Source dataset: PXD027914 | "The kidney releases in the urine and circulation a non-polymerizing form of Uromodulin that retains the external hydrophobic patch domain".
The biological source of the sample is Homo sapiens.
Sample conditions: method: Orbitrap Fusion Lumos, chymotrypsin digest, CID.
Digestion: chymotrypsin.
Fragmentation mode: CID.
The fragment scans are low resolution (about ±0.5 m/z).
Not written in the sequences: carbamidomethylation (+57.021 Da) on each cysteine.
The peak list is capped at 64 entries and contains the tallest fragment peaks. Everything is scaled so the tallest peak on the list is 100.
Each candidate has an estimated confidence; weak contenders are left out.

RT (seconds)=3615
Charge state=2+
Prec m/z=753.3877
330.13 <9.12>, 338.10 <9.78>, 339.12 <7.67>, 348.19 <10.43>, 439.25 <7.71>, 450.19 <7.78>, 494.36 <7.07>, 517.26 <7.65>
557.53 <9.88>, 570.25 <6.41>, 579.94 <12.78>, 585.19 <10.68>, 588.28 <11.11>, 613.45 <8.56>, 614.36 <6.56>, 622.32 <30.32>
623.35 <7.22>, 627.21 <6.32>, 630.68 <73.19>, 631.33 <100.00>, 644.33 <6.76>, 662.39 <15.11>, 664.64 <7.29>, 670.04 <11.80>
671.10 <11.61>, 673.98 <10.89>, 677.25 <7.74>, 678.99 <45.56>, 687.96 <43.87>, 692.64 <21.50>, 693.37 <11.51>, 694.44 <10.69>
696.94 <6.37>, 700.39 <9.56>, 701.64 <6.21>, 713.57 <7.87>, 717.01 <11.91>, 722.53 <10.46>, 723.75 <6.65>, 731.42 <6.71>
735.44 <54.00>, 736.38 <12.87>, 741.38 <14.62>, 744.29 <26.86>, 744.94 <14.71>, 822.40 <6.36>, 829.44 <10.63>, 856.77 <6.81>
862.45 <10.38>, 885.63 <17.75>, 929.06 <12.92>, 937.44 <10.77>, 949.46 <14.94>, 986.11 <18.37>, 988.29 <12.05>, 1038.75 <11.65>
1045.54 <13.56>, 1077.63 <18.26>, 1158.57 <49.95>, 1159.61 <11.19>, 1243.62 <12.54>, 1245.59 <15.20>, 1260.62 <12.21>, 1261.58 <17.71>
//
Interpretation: SELVQSGKSEISEL - very strong, 99%
Modified residues: none
Theoretical neutral mass: 1504.7621 Da
Error: -0.8 ppm
Matched intensity: 31%
Bonds covered: 9 of 13
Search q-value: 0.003
Peptide ends: one end was not made by the enzyme
Residues the ladder does not order: S1-L3, G7-K8, S9-E10
Annotated peaks: 1158.57 b11, 678.99 b13-H2O^2, 687.96 b13^2, 744.29 precursor-H2O^2, 1077.63 y10, 1245.59 b12, 949.46 y9, 1045.54 b10, 579.94 b11^2 or y11-H2O^2, 1159.61 b11+i, 829.44 b8, 348.19 y3, 862.45 y8, 330.13 b3, 677.25 y6, 644.33 b6, 627.21 b6-NH3